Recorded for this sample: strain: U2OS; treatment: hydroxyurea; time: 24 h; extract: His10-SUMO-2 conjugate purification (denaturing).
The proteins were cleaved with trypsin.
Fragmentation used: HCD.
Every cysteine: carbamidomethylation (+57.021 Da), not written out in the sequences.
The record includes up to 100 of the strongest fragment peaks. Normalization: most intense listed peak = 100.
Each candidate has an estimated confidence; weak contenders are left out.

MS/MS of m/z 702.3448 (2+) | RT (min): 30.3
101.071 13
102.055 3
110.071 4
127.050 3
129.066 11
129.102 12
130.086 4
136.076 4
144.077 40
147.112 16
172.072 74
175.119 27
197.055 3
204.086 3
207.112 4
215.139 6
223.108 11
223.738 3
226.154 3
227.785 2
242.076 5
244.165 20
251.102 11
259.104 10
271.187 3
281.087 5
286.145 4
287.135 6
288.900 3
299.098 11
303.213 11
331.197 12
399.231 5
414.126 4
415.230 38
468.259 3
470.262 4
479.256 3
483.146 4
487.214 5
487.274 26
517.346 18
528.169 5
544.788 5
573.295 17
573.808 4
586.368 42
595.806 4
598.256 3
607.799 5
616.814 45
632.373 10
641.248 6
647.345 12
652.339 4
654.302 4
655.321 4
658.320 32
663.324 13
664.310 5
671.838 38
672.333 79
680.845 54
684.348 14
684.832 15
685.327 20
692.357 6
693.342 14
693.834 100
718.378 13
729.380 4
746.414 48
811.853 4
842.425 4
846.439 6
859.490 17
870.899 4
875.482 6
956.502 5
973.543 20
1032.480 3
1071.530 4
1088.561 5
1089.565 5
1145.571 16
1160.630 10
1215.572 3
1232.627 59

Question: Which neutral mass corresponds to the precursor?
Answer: Subtract 1.00728 from the m/z and multiply the result by 2: 1402.675 Da.

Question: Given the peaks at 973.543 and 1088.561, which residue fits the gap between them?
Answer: The gap equals 115.018 and corresponds to aspartate (D), which has a residue mass of 115.027.

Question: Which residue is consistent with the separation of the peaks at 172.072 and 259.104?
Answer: Here the gap is 87.032, a match for serine (S) with its residue mass of 87.032.

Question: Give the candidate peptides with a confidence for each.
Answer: (carb)-QSGDNLNDTLRK
Conf.: 0.99

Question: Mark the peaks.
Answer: precursor-NH3++ (693.834) | b1+ (172.072) | y11+ (1232.627) | y6+ (746.414) | y11++ (616.814) | a1+ (144.077) | y8++ (487.274) | y8+ (973.543) | y4+ (517.346) | y7+ (859.490) | y10++ (573.295) | y1+ (147.112) | y10+ (1145.571) | precursor-H2O++ (693.342) | imm Q (101.071) | y1-H2O+ (129.102) | b3-NH3+ (299.098) | y2+ (303.213) | y5+ (632.373) | b2+ (259.104) | int TL (215.139) | b6-NH3+ (641.248) | y9+ iso1 (1089.565) | b2-NH3+ (242.076) | y9++ (544.788) | y11-H2O++ (607.799) | b5-NH3+ (528.169) | y9+ (1088.561) | y8-NH3+ (956.502) | y9-NH3+ (1071.530) | y6-NH3+ (729.380) | y1-NH3+ (130.086) | b4-NH3+ (414.126) | y11-NH3+ (1215.572)

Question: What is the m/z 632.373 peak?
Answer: At m/z 632.373: y5+, corresponding to the last 5 residues (DTLRK), charge 1+.

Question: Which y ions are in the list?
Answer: y1, y2, y4, y5, y6, y7, y8, y9, y10 and y11.

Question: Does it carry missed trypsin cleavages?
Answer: Yes; the enzyme missed 1, after R11.